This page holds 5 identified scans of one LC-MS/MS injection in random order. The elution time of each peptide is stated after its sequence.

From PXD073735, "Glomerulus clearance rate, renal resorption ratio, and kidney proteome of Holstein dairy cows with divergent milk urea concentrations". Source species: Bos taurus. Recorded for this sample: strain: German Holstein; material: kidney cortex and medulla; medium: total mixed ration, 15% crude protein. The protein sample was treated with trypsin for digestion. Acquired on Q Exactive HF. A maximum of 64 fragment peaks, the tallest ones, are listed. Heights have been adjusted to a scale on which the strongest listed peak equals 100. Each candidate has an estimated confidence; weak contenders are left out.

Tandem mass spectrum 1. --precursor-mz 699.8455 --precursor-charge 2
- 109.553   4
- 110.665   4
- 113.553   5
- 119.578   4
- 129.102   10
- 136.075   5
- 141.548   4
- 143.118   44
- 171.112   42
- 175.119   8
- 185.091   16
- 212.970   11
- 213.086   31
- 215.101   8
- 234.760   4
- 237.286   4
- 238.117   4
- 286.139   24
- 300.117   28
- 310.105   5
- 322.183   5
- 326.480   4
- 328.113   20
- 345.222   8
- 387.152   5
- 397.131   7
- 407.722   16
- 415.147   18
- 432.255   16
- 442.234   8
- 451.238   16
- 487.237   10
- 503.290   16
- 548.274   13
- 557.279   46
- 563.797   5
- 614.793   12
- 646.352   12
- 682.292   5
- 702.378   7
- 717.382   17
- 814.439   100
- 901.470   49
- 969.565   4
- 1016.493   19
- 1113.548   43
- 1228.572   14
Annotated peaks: 175.119 -> y1; 345.222 -> y3; 432.255 -> y4; 503.290 -> y5; 646.352 -> y6; 717.382 -> y7; 814.439 -> y8; 407.722 -> y8++; 901.470 -> y9; 451.238 -> y9++; 1016.493 -> y10; 1113.548 -> y11; 557.279 -> y11++; 1228.572 -> y12; 614.793 -> y12++; 171.112 -> b2; 286.139 -> b3; 682.292 -> b7; 442.234 -> y9-H2O++; 548.274 -> y11-H2O++; 143.118 -> a2; 185.091 -> internal-SP; 213.086 -> internal-DP; 215.101 -> internal-VD; 300.117 -> internal-PDS; 328.113 -> internal-DPD; 415.147 -> internal-DPDS
Sequences that fit: {"AVDPDSPAE(me)ASGLR": "90%"}
Elution time: 41.7 minutes

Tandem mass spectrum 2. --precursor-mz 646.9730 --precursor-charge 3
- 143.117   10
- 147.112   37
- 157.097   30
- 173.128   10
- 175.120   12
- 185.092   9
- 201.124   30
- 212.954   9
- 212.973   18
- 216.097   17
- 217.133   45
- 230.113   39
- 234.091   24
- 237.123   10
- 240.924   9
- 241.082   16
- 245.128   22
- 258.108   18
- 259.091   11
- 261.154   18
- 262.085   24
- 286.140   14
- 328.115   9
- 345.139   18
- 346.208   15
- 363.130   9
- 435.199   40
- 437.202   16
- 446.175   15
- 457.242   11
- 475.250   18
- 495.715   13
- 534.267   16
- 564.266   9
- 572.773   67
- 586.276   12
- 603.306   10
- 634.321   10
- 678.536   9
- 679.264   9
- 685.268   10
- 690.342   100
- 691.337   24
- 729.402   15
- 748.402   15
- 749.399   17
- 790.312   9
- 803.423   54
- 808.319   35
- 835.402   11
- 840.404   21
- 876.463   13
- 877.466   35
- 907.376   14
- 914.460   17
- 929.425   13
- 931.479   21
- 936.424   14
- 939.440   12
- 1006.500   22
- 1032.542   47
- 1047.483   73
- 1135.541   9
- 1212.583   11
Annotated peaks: 147.112 -> y1; 346.208 -> y3; 475.250 -> y4; 603.306 -> y5; 690.342 -> y6; 803.423 -> y7; 931.479 -> y8; 1032.542 -> y9; 262.085 -> b2; 363.130 -> b3; 679.264 -> b6; 808.319 -> b7; 907.376 -> b8; 457.242 -> y4-H2O; 586.276 -> y5-NH3; 914.460 -> y8-NH3; 446.175 -> b4-H2O; 790.312 -> b7-H2O; 234.091 -> a2; 345.139 -> internal-SQE
Sequences that fit: {"SC(pam)TTSQEVTQISQEAQK": "99%"}
Elution time: 41.2 minutes

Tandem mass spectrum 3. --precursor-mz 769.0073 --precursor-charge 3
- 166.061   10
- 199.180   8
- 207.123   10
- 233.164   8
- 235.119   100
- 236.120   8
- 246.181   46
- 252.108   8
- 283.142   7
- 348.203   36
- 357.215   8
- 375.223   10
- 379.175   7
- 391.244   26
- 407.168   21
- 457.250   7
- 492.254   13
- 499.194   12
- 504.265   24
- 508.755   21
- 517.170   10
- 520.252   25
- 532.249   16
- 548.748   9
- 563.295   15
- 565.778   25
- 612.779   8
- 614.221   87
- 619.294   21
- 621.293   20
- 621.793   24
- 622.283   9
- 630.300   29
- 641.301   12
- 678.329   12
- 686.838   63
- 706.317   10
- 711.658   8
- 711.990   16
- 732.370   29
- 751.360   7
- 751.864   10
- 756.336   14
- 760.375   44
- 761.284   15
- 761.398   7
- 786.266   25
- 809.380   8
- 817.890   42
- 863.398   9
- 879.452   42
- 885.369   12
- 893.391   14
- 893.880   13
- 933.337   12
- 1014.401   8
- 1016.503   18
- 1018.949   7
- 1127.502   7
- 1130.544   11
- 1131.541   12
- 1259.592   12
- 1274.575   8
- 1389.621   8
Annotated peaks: 246.181 -> y2; 375.223 -> y3; 504.265 -> y4; 619.294 -> y5; 732.370 -> y6; 879.452 -> y7; 1016.503 -> y8; 508.755 -> y8++; 1130.544 -> y9; 565.778 -> y9++; 1259.592 -> y10; 630.300 -> y10++; 686.838 -> y11++; 760.375 -> y12++; 817.890 -> y13++; 893.391 -> y14++; 711.658 -> y17+++; 407.168 -> b4; 520.252 -> b5; 786.266 -> b7; 933.337 -> b8; 357.215 -> y3-H2O; 621.293 -> y10-H2O++; 621.793 -> y10-NH3++; 678.329 -> y11-NH3++; 751.360 -> y12-H2O++; 751.864 -> y12-NH3++; 809.380 -> y13-NH3++; 379.175 -> a4; 492.254 -> a5; 207.123 -> internal-PH-CO; 235.119 -> internal-PH; 252.108 -> internal-NH; 348.203 -> internal-PHI; 499.194 -> internal-PHIC(triox); 517.170 -> internal-HIC(triox)D; 614.221 -> internal-PHIC(triox)D; 236.120 -> internal-PH 13C; 711.990 -> y17+++ 13C; 1131.541 -> y9 13C
Sequences that fit: {"GDPHIC(triox)DFLENHFLDEEVK": "90%"}
Elution time: 83.2 minutes

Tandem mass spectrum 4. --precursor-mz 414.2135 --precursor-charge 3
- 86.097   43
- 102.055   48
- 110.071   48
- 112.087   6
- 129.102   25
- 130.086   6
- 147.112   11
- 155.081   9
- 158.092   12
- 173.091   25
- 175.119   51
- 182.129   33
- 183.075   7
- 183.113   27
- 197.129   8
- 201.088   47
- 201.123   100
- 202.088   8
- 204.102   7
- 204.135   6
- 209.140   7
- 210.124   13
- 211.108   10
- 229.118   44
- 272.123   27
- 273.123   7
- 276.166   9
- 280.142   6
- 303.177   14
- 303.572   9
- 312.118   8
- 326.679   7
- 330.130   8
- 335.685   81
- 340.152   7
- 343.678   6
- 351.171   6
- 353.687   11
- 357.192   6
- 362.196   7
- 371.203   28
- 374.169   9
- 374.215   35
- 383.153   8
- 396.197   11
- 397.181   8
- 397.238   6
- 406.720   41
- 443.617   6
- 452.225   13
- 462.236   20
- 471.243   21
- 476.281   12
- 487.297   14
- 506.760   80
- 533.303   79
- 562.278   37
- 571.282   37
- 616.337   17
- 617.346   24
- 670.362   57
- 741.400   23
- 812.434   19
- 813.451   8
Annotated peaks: 175.119 -> y1; 276.166 -> y2; 476.281 -> y4; 533.303 -> y5; 670.362 -> y6; 335.685 -> y6++; 741.400 -> y7; 371.203 -> y7++; 812.434 -> y8; 406.720 -> y8++; 471.243 -> y9++; 506.760 -> y10++; 229.118 -> b2; 158.092 -> y1-NH3; 326.679 -> y6-H2O++; 362.196 -> y7-H2O++; 462.236 -> y9-H2O++; 562.278 -> y11-H2O++; 211.108 -> b2-H2O; 201.123 -> a2; 173.091 -> internal-EA-CO; 183.075 -> internal-EA-H2O; 201.088 -> internal-EA; 272.123 -> internal-AEA; 280.142 -> internal-AAH; 312.118 -> internal-EAE-H2O; 330.130 -> internal-EAE; 102.055 -> imm(E); 110.071 -> imm(H); 112.087 -> imm(R-NH3)
Sequences that fit: {"VEAEAAHGTVTR": "99%"}
Elution time: 21.9 minutes

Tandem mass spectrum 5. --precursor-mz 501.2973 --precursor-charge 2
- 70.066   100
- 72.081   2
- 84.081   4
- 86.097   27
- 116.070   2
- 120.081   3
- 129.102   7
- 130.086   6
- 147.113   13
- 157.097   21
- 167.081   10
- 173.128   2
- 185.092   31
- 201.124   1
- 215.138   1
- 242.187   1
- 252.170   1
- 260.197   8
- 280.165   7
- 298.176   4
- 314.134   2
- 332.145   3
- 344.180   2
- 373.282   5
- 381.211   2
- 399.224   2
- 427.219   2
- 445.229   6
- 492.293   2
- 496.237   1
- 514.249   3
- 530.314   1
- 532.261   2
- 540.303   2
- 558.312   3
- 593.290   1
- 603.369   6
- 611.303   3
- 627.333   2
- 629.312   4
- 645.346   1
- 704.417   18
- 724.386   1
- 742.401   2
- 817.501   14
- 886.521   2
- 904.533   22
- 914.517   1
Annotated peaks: 147.113 -> y1; 260.197 -> y2; 373.282 -> y3; 603.369 -> y5; 704.417 -> y6; 817.501 -> y7; 904.533 -> y8; 185.092 -> b2; 298.176 -> b3; 399.224 -> b4; 629.312 -> b6; 742.401 -> b7; 129.102 -> y1-H2O; 130.086 -> y1-NH3; 242.187 -> y2-H2O; 886.521 -> y8-H2O; 167.081 -> b2-H2O; 280.165 -> b3-H2O; 381.211 -> b4-H2O; 611.303 -> b6-H2O; 724.386 -> b7-H2O; 157.097 -> a2; 492.293 -> parent-H2O++; 173.128 -> internal-SI-CO; 201.124 -> internal-SI; 215.138 -> internal-IT; 314.134 -> internal-TTE-H2O; 332.145 -> internal-TTE; 344.180 -> internal-TEI; 445.229 -> internal-ITTE; 70.066 -> imm(P); 84.081 -> imm(K-NH3); 86.097 -> imm(L/I)
Sequences that fit: {"PSITTEILK": "99%"}
Elution time: 75.2 minutes